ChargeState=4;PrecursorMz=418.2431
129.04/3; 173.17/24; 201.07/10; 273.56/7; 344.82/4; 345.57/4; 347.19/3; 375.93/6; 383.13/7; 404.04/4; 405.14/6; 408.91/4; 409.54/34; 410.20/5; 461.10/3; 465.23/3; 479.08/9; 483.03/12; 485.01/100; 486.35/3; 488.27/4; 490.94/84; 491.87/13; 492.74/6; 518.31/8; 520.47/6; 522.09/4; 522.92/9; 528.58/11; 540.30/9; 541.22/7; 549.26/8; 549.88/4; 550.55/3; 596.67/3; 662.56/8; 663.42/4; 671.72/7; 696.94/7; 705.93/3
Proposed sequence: SLKPFDLHTIGNSIK, probability 0.99
Molecular formula: C76H124N20O22
Monoisotopic mass: 1668.9199 Da
Precursor error: +14.0 ppm
Share of listed intensity explained: 39%
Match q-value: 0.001
Neutral mass: 1668.943 Da
Explained peaks:
173.17  a2+
201.07  b2+
347.19  y3+
483.03  y9-H2O++
490.94  y13+++
518.31  y5+
520.47  b9++
528.58  y14+++
540.30  y10-H2O++
549.26  y10++
705.93  b13++

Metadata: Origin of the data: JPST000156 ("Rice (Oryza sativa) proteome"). The sample under study is from Oryza sativa. Proteins were subjected to digestion with trypsin. Spectra were acquired on LTQ Orbitrap. Fragment masses are of low resolution, good to about 0.5 m/z.